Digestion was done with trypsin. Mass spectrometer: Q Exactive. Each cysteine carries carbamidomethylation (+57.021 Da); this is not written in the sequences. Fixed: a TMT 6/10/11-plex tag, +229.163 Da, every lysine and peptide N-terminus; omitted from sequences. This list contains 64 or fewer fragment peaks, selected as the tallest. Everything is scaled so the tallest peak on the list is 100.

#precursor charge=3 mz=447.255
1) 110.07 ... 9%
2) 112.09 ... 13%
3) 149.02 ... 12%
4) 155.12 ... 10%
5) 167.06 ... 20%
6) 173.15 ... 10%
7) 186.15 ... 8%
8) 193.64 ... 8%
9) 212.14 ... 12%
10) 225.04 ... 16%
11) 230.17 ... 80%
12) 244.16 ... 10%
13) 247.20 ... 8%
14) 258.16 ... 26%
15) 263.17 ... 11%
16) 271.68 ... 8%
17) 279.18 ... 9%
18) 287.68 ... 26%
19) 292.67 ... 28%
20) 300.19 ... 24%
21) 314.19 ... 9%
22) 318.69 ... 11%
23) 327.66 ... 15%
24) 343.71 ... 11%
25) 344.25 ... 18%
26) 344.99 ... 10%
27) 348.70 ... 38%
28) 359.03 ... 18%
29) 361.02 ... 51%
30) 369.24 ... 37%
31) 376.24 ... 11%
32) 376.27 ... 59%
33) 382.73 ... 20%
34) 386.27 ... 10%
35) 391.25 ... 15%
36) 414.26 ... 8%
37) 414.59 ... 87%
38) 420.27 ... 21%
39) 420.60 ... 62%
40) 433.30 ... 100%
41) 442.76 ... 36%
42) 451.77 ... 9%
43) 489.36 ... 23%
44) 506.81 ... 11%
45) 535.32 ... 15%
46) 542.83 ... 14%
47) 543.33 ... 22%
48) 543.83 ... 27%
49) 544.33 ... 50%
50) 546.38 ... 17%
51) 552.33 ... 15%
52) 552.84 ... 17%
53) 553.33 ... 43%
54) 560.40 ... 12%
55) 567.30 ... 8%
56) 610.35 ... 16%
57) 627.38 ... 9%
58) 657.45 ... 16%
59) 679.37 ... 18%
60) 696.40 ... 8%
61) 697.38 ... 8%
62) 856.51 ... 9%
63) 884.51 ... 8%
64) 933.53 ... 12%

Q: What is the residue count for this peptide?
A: 8 residues.

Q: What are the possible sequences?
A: RPSGS(+79.97)LGK
Confidence: secure

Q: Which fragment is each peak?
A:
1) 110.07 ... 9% ?
2) 112.09 ... 13% imm. R-NH3
3) 149.02 ... 12% ?
4) 155.12 ... 10% ?
5) 167.06 ... 20% ?
6) 173.15 ... 10% ?
7) 186.15 ... 8% ?
8) 193.64 ... 8% b_1(2+)
9) 212.14 ... 12% ?
10) 225.04 ... 16% ?
11) 230.17 ... 80% whole tag
12) 244.16 ... 10% ?
13) 247.20 ... 8% ?
14) 258.16 ... 26% ?
15) 263.17 ... 11% ?
16) 271.68 ... 8% ?
17) 279.18 ... 9% ?
18) 287.68 ... 26% ?
19) 292.67 ... 28% ?
20) 300.19 ... 24% ?
21) 314.19 ... 9% b_4(2+)
22) 318.69 ... 11% ?
23) 327.66 ... 15% ?
24) 343.71 ... 11% ?
25) 344.25 ... 18% ?
26) 344.99 ... 10% ?
27) 348.70 ... 38% b_5-H3PO4(2+)
28) 359.03 ... 18% ?
29) 361.02 ... 51% ?
30) 369.24 ... 37% ?
31) 376.24 ... 11% ?
32) 376.27 ... 59% y_1
33) 382.73 ... 20% ?
34) 386.27 ... 10% b_1
35) 391.25 ... 15% ?
36) 414.26 ... 8% ?
37) 414.59 ... 87% precursor-H3PO4(3+)
38) 420.27 ... 21% ?
39) 420.60 ... 62% ?
40) 433.30 ... 100% y_2
41) 442.76 ... 36% ?
42) 451.77 ... 9% ?
43) 489.36 ... 23% ?
44) 506.81 ... 11% ?
45) 535.32 ... 15% ?
46) 542.83 ... 14% ?
47) 543.33 ... 22% ?
48) 543.83 ... 27% ?
49) 544.33 ... 50% ?
50) 546.38 ... 17% y_3
51) 552.33 ... 15% ?
52) 552.84 ... 17% ?
53) 553.33 ... 43% b_3-NH3
54) 560.40 ... 12% ?
55) 567.30 ... 8% ?
56) 610.35 ... 16% b_4-NH3
57) 627.38 ... 9% b_4
58) 657.45 ... 16% ?
59) 679.37 ... 18% ?
60) 696.40 ... 8% b_5-H3PO4
61) 697.38 ... 8% ?
62) 856.51 ... 9% y_7-H3PO4
63) 884.51 ... 8% ?
64) 933.53 ... 12% ?

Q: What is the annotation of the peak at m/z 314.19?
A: The peak at m/z 314.19 is the ion b_4(2+), which here means the first 4 residues (RPSG), charge 2+.

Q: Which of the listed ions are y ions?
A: y1, y2 and y3.